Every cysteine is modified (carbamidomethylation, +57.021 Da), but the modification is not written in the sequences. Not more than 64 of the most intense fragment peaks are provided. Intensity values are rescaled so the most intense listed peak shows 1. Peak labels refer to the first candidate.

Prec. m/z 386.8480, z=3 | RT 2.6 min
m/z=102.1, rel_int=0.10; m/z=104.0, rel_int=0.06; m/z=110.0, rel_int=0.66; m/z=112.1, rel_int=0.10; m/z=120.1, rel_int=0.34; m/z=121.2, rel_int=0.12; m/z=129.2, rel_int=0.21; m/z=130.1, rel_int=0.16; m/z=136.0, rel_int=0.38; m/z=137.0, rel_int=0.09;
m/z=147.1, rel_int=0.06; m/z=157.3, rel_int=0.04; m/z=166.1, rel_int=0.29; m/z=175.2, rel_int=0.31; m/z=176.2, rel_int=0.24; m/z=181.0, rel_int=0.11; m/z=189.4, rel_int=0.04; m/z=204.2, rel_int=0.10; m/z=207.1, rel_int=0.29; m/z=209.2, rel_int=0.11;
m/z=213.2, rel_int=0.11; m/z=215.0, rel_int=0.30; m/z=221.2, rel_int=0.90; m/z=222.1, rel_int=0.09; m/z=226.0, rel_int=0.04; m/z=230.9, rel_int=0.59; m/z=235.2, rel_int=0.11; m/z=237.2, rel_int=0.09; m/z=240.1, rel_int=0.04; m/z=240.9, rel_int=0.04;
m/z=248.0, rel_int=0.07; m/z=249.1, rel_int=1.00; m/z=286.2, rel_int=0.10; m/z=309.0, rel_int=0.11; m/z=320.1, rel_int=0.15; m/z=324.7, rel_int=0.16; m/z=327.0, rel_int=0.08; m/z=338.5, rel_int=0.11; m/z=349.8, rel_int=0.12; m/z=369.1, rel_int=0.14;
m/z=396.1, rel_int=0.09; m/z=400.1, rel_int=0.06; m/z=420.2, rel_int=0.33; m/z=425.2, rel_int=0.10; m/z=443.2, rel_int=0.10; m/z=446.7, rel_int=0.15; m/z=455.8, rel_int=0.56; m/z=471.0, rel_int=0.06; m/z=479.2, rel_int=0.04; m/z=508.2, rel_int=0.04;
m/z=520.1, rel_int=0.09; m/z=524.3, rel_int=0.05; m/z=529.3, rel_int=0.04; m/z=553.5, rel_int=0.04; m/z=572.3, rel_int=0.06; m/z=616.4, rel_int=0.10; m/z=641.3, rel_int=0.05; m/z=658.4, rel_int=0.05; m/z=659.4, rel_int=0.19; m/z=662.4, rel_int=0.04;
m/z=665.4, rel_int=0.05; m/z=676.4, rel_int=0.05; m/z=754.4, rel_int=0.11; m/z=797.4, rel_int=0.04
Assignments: 175.2 [y1]; 166.1 [y2(2+)]; 676.4 [y5]; 420.2 [y6(2+)]; 455.8 [y7(2+)]; 524.3 [y8(2+)]; 112.1 [b1]; 249.1 [b2]; 320.1 [b3]; 443.2 [y3-17]; 221.2 [a2]; 230.9 [y3(2+) or b2-18]; 110.0 [H immonium]; 136.0 [Y immonium]
First choice: [Gln->pyro-Glu]-QHAYSEERR
Reliability: high, 99%
PTMs: cyclisation to pyroglutamate on the N-terminus | Elemental formula: C48H71N17O17 | Precursor mass error: +0.7 ppm | Intensity explained: 52% | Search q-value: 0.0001 | Order taken from the database: S5-E7

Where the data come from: The proteins had been digested by trypsin. The peptides were measured on Orbitrap Fusion Lumos. Fragment tolerance: 0.5 m/z.